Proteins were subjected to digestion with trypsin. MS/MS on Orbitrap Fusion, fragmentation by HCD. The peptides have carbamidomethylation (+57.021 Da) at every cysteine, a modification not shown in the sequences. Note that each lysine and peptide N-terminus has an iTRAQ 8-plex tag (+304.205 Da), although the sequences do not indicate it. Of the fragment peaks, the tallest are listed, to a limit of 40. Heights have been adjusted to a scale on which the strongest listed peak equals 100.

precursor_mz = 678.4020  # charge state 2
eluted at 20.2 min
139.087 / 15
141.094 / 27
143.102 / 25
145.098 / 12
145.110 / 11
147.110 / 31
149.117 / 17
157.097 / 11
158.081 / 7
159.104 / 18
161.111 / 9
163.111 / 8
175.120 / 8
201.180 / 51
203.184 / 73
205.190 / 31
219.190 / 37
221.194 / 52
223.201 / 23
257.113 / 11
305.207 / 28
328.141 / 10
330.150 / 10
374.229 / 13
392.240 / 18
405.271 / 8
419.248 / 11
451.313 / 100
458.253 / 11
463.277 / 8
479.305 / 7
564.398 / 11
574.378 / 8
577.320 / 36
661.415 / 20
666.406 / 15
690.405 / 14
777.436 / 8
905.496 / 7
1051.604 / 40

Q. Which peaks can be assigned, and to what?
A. y1 at 451.313, y3 at 666.406, b1 at 392.240, b2 at 463.277, b3 at 577.320, b4 at 690.405, b5 at 777.436, b6 at 905.496

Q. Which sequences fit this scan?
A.
#1 SANISQK (confidence 99%)

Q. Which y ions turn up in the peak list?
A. y1 and y3.

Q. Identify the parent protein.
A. Nebulin isoform 3 (A0A481BBQ7), residues 3207 to 3213 (shared; other genes: 43).

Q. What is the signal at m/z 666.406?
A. m/z 666.406 is y3: the last 3 residues (SQK), charge 1+.

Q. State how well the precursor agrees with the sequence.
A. -10.0 ppm, based on a calculated m/z of 678.4088.